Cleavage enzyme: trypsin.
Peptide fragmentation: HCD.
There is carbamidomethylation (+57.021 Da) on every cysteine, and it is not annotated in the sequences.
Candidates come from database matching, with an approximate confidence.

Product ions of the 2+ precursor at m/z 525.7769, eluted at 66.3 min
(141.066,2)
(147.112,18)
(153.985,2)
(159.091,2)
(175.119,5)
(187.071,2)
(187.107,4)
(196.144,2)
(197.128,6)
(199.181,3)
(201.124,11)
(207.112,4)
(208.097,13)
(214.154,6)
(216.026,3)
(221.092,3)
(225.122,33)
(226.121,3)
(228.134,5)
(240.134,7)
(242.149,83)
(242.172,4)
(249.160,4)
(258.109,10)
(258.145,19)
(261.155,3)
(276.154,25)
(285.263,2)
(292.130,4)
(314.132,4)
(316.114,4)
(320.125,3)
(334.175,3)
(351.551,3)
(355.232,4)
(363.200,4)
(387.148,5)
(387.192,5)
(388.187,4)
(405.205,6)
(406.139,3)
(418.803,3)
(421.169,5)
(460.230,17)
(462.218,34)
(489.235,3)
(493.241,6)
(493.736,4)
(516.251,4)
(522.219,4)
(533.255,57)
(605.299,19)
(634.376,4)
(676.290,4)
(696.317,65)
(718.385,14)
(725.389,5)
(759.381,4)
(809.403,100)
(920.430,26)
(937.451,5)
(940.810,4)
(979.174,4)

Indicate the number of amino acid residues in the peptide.
Peptide length = 9 residues.

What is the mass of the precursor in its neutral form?
That works out to 1049.539 Da: (m/z − 1.00728) × 2.

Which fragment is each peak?
147.112: y1+; 276.154: y2+; 462.218: y4+; 533.255: y5+; 696.317: y6+; 809.403: y7+; 937.451: y8+; 242.149: b2+; 355.232: b3+; 258.145: y2-H2O+; 920.430: y8-NH3+; 460.230: y8-H2O++; 225.122: b2-NH3+; 214.154: a2+; 187.071: int(GE); 258.109: int(AGE); 292.130: int(YAG); 316.114: int(GEE); 387.148: int(AGEE); 421.169: int(YAGE)

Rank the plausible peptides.
LQLYAGEEK
Chance of being right: 0.99